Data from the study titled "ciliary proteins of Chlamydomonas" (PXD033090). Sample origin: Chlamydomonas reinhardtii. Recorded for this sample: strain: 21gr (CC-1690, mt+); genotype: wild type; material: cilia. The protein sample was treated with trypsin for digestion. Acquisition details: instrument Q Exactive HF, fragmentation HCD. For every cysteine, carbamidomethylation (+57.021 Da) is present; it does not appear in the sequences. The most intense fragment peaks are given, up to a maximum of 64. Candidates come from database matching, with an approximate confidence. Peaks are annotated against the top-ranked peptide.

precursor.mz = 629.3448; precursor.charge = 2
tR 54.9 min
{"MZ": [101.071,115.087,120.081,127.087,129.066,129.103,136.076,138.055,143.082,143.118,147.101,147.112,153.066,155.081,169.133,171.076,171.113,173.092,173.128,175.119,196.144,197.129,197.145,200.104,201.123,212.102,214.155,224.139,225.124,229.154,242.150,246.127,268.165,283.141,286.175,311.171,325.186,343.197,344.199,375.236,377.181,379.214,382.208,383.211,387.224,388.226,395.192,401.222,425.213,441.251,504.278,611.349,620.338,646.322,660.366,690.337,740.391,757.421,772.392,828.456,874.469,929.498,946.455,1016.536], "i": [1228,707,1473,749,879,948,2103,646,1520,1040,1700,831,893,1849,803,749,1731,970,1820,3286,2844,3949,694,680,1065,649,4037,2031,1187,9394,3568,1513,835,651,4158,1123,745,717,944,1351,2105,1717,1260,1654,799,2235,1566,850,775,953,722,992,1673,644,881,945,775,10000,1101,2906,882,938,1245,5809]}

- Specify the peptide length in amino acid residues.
  12 amino acid residues.

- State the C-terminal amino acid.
  Arginine [R].

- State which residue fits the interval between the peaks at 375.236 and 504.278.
  Here the gap is 129.042, a match for glutamate (E) with its residue mass of 129.043.

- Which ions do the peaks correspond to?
  175.119: y1 +R, 375.236: y3 +SL, 504.278: y4 +E, 660.366: y6 +GV, 757.421: y7 +P, 379.214: y7 2+, 828.456: y8 +A, 929.498: y9 +T, 1016.536: y10 +S, 242.150: b2 +QL, 740.391: y7-NH3, 224.139: b2-H2O, 225.124: b2-NH3, 311.171: b3-H2O, 101.071: a1, 214.155: a2, 620.338: precursor-H2O 2+, 325.186: internal APGV

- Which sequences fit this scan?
  QLSTAPGVESLR - almost certain

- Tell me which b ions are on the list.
  b2.

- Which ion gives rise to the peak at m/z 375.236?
  Ion y3 is the peak at m/z 375.236: the last 3 residues (SLR), charge 1+.